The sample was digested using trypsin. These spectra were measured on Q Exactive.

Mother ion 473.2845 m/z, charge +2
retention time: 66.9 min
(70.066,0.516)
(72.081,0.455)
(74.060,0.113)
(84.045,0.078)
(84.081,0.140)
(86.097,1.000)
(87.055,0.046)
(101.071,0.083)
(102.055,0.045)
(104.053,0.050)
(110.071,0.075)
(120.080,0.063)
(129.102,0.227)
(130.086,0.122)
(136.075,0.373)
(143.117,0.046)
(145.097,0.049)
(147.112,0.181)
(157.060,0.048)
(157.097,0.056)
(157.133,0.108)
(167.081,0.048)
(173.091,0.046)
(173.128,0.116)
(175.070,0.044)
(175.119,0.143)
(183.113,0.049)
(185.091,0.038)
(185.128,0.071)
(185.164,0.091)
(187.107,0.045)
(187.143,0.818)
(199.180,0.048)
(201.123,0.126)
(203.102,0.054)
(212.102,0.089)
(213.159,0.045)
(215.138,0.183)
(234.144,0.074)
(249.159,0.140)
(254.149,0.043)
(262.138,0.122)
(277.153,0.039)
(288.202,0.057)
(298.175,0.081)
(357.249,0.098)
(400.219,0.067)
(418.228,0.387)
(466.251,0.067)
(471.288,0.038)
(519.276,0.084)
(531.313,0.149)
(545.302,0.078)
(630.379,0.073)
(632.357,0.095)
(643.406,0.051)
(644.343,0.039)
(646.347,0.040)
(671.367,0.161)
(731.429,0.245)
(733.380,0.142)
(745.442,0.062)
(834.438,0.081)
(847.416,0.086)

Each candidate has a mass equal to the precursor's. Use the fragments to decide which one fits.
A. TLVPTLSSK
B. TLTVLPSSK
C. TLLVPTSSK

TLTVLPSSK, listed as B.

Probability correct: 0.99
Interpreted peaks: {"147.11": "y1", "234.14": "y2", "418.23": "y4", "531.31": "y5", "630.38": "y6", "731.43": "y7", "215.14": "b2", "129.10": "y1-H2O", "130.09": "y1-NH3", "400.22": "y4-H2O", "298.18": "b3-H2O", "74.06": "a1", "187.14": "a2", "157.06": "int SS-H2O", "157.10": "int PS-CO", "167.08": "int PS-H2O", "173.13": "int TV-CO", "175.07": "int SS", "183.11": "int TV-H2O", "185.09": "int PS", "185.16": "int VL-CO", "201.12": "int TV", "213.16": "int VL", "70.07": "immonium P", "72.08": "immonium V", "84.08": "immonium K-NH3", "86.10": "immonium L/I"}